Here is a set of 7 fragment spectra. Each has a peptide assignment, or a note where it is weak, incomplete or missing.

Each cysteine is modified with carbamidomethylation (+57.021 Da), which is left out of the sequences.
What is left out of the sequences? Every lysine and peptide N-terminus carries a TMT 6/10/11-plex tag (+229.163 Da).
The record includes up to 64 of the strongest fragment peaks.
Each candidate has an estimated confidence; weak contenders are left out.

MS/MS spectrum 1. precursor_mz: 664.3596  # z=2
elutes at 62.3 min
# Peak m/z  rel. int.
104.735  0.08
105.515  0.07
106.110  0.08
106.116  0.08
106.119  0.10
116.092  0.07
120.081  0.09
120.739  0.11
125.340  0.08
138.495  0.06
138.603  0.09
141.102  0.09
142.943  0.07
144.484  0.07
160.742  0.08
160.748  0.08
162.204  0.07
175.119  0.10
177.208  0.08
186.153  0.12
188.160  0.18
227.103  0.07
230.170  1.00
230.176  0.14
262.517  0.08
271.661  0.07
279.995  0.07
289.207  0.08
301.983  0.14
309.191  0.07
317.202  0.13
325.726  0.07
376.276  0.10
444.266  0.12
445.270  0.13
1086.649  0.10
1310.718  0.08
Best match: unidentified
Precursor neutral mass: 1326.705 Da

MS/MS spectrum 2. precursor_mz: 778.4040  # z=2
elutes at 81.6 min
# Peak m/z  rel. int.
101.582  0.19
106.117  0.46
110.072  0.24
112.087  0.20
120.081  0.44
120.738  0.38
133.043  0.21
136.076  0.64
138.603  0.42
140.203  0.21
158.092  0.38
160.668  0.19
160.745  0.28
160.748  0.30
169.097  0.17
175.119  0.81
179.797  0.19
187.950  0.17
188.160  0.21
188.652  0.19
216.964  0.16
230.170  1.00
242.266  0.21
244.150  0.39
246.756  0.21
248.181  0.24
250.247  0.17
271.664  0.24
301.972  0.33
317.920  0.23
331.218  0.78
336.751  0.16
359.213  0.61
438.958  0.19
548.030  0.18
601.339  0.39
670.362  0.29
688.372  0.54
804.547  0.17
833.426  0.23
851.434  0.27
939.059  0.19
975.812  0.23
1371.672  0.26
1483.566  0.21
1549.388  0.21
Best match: ELESYVASCLR, probability 0.80; alternatively another sequence or form, probability 0.20
Precursor neutral mass: 1554.793 Da
Marked peaks: intact tag (230.170) | y(1) (175.119) | a(1) (331.218) | imm(Y) (136.076) | b(1) (359.213) | b(4) (688.372) | b(3) (601.339) | y(1)-NH3 (158.092) | b(4)-H2O (670.362) | b(5) (851.434) | b(5)-H2O (833.426) | imm(C(cam)) (133.043) | imm(R-NH3) (112.087)

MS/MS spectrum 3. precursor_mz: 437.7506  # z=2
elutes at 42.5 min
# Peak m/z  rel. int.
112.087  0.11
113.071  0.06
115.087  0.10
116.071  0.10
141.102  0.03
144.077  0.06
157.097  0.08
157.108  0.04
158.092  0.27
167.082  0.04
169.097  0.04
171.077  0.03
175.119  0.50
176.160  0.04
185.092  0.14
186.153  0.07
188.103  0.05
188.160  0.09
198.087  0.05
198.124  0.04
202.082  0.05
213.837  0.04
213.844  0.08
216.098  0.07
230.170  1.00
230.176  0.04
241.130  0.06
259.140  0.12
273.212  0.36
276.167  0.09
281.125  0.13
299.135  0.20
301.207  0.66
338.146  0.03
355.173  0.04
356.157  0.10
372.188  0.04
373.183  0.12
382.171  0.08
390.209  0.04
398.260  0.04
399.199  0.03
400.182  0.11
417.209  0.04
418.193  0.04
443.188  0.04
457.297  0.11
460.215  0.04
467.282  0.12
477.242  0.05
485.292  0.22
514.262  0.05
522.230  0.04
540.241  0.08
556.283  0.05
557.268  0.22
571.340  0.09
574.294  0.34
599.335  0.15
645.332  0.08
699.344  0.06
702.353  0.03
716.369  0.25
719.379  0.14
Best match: AGAAAER, probability 0.50; alternatively another sequence or form, probability 0.50
Precursor neutral mass: 873.487 Da
Marked peaks: intact tag (230.170) | b(1) (301.207) | y(1) (175.119) | a(1) (273.212) | y(6) (574.294) | y(1)-NH3 (158.092) | y(6)-NH3 (557.268) | y(5)++ (259.140) | imm(R-NH3) (112.087) | b(5) (571.340) | y(6)-H2O (556.283) | y(1)-H2O (157.108)

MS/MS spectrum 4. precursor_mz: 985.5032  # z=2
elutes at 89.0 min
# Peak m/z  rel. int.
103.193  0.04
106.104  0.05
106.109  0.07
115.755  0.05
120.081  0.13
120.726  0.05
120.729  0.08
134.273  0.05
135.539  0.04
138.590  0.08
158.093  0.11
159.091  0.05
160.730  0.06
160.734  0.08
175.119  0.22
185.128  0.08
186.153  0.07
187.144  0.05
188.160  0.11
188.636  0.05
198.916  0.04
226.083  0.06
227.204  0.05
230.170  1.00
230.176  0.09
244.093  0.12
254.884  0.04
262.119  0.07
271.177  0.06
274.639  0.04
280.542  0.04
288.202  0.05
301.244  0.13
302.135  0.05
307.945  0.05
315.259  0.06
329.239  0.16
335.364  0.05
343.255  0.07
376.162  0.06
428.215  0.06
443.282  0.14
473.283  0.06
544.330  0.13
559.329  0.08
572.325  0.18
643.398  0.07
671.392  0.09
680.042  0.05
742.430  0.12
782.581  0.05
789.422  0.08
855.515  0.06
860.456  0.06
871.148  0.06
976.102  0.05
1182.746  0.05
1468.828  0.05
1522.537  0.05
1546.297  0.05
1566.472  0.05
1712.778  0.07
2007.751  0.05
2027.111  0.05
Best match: ISETEAFNNFNWLR, probability 0.85; alternatively another sequence or form, probability 0.15
Modifications: only the fixed ones | Precursor neutral mass: 1968.992 Da
Marked peaks: intact tag (230.170) | y(1) (175.119) | imm(F) (120.081) | y(1)-NH3 (158.093) | b(5) (789.422) | b(3) (559.329) | b(1) (343.255) | a(1) (315.259) | b(6) (860.456) | y(2)-NH3 (271.177) | imm(W) (159.091) | y(2) (288.202)

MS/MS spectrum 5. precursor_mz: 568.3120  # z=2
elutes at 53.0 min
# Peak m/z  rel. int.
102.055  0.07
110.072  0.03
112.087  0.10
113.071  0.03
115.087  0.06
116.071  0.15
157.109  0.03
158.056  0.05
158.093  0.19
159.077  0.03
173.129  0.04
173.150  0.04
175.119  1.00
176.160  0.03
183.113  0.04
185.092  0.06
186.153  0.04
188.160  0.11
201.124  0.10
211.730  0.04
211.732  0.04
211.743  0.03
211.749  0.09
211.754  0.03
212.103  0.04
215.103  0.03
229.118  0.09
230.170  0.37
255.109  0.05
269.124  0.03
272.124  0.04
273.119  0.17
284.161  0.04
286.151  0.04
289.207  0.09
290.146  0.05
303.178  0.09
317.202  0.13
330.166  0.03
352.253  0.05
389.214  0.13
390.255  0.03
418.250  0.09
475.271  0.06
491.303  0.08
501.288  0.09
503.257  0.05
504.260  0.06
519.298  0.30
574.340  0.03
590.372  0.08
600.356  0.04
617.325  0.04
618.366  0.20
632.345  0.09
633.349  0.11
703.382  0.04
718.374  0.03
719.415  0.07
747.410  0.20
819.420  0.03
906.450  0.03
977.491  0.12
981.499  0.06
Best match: unidentified
Precursor neutral mass: 1134.609 Da

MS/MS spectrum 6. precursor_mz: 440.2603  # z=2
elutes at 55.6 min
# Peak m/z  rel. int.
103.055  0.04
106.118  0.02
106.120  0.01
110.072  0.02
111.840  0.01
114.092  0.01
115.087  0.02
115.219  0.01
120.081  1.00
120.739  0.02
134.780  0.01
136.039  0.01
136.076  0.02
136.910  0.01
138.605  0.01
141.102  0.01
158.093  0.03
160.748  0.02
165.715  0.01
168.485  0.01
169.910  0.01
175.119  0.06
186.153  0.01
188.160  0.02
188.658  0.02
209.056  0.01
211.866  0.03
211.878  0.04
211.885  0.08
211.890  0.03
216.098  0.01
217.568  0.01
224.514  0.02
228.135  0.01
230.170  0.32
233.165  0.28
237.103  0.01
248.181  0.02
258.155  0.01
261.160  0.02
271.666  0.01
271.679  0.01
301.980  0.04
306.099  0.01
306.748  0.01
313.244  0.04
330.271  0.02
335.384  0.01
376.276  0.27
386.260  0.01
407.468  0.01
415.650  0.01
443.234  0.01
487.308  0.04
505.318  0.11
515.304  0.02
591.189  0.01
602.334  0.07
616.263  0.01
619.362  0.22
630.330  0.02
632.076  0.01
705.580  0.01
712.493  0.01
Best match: unidentified
Precursor neutral mass: 878.506 Da

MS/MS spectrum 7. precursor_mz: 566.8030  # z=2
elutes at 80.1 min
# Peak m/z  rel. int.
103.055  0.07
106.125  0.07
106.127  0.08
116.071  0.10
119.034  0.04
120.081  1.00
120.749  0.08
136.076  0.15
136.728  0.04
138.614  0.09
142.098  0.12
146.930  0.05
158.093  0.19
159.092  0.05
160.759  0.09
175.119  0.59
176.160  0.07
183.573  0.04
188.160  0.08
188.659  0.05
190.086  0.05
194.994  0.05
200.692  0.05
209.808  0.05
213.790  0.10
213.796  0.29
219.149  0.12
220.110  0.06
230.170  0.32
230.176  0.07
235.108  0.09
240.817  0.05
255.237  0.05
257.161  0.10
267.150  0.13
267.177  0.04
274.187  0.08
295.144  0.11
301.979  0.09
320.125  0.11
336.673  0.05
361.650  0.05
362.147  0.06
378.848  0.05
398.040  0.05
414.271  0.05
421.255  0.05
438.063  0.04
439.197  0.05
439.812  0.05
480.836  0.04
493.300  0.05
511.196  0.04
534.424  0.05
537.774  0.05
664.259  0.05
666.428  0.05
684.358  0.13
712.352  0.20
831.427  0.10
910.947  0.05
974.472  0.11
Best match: unassigned
Precursor neutral mass: 1131.591 Da

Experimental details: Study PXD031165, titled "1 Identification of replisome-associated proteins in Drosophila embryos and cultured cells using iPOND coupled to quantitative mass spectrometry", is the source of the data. The sample was taken from Drosophila melanogaster. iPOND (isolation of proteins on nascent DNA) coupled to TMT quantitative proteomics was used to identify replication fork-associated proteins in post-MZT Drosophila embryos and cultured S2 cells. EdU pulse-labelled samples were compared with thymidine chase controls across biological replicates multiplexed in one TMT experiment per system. Experimental condition: material: whole embryos; time: 3-5 h after egg laying (post-MZT); extract: iPOND streptavidin pull-down of EdU-labelled nascent chromatin; multiplexed conditions: EdU pulse and thymidine chase replicates. Protease: trypsin. For these spectra the fragmentation method was HCD.